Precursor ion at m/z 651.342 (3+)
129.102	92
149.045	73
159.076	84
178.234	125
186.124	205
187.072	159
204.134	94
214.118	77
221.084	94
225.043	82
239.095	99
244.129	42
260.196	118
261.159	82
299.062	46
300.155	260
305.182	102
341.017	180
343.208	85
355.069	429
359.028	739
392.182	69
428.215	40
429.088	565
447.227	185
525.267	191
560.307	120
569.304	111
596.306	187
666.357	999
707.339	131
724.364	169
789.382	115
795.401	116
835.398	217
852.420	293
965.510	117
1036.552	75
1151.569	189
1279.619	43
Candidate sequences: {"DALFLIQDAIQQAGYTGK": 0.99}
Molecular formula: C88H138N22O28
Calculated monoisotopic mass: 1951.0051 Da
Matched intensity: 41%
Backbone bonds with an ion: 14 of 17
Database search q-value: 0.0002
Neutral mass: 1951.004 Da
Annotated peaks: 204.13 [y2], 305.18 [y3], 525.27 [y5], 596.31 [y6], 724.36 [y7], 852.42 [y8], 965.51 [y9], 1036.55 [y10], 1151.57 [y11], 1279.62 [y12], 187.07 [b2], 300.16 [b3], 447.23 [b4], 560.31 [b5], 129.10 [y1-H2O], 186.12 [y2-H2O], 707.34 [y7-NH3], 835.40 [y8-NH3], 159.08 [a2], 428.22 [internal IQDA]

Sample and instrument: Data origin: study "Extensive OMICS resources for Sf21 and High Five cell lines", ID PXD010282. The study covers Spodoptera frugiperda and Trichoplusia ni. Sample conditions: strain: High Five; material: cells; extract: tryptic peptides, high pH reversed-phase prefractionated; method: MaxQuant Andromeda peak list, HCD FTMS. The digestion used trypsin. Peaks come from MaxQuant's processed lists, in which most multiply charged fragments are given as 1+.